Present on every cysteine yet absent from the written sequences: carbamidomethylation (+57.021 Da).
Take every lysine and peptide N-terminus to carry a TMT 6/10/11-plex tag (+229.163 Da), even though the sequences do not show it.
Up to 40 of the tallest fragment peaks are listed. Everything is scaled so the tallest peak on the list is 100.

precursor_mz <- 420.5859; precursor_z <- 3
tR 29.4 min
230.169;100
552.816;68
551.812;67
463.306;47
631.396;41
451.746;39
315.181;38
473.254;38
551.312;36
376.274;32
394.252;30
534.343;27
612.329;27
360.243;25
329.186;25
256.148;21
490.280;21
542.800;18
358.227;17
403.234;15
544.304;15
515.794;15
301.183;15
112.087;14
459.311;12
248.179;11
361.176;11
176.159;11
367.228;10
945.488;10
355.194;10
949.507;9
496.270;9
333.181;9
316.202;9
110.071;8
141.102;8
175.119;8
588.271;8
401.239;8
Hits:
* QDRPASK 0.99
PTMs: only the fixed ones
Theoretical neutral mass: 1258.7399 Da
Explained intensity: 46%
Protein: DDB1- and CUL4-associated factor 8 (Dcaf8, Q8N7N5)
Residues whose order the peaks leave open: none
Peaks accounted for:
y1 376.274
y2 463.306
y3 534.343
y4 631.396
y4 2+ 316.202
y5 2+ 394.252
b1 358.227
b2 473.254
b3 2+ 315.181
b3-NH3 612.329
b4-NH3 2+ 355.194
R-NH3 immonium 112.087
intact tag 230.169

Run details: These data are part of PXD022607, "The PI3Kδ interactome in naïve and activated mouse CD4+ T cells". The sample derives from Mus musculus. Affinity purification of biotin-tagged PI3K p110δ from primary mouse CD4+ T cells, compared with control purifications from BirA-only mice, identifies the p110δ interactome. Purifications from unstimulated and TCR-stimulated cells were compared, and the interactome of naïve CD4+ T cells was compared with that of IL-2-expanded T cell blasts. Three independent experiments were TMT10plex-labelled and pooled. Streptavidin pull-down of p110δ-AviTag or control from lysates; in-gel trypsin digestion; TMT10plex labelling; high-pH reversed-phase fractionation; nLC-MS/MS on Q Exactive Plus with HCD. The sample: material: CD4+ T cell blasts; extract: streptavidin affinity purification; mixed: p110δ-AviTag vs control pull-down, unstimulated vs TCR-stimulated. Digestion protease: trypsin. Instrument: Q Exactive Plus; fragmentation: HCD.